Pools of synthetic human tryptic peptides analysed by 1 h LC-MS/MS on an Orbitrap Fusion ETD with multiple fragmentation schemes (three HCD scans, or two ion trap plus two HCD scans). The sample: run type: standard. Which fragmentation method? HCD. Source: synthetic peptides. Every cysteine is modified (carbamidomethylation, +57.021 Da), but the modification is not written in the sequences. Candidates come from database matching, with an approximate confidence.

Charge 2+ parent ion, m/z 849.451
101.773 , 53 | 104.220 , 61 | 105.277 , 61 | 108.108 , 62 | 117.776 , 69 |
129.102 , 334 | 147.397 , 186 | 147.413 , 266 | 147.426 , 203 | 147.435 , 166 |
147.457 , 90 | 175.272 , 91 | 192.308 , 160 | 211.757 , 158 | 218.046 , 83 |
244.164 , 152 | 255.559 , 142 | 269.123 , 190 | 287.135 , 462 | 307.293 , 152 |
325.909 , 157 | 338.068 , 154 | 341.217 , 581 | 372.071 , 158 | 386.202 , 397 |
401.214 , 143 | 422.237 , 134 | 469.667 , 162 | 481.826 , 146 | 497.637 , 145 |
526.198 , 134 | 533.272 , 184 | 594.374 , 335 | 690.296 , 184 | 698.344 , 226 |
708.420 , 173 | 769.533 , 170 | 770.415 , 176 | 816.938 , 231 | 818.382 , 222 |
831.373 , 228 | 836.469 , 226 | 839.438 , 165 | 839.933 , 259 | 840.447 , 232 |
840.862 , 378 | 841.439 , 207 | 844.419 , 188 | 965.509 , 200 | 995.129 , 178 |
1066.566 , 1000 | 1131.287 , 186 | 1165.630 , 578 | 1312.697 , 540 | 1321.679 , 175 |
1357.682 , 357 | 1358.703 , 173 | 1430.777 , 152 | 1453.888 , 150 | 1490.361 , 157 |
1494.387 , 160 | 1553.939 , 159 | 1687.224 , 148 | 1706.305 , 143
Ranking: {"GTQVFVTEQNPRPPK": "very high, 99%"}
Chemical formula: C75H120N22O23 | Share of listed intensity explained: 46% | Bonds covered: 11 of 14 | Measured neutral mass: 1696.887 Da | Order not fixed by the main ion series: G1-T2, P11-R12, P14-K15
Identified fragments:
m/z 244.164: y2
m/z 341.217: y3
m/z 594.374: y5
m/z 708.420: y6
m/z 836.469: y7
m/z 965.509: y8
m/z 1066.566: y9
m/z 1165.630: y10
m/z 1312.697: y11
m/z 770.415: y13²⁺
m/z 287.135: b3
m/z 386.202: b4
m/z 533.272: b5
m/z 1357.682: b12
m/z 129.102: y1-H2O
m/z 269.123: b3-H2O
m/z 844.419: b8-H2O
m/z 840.447: p-H2O²⁺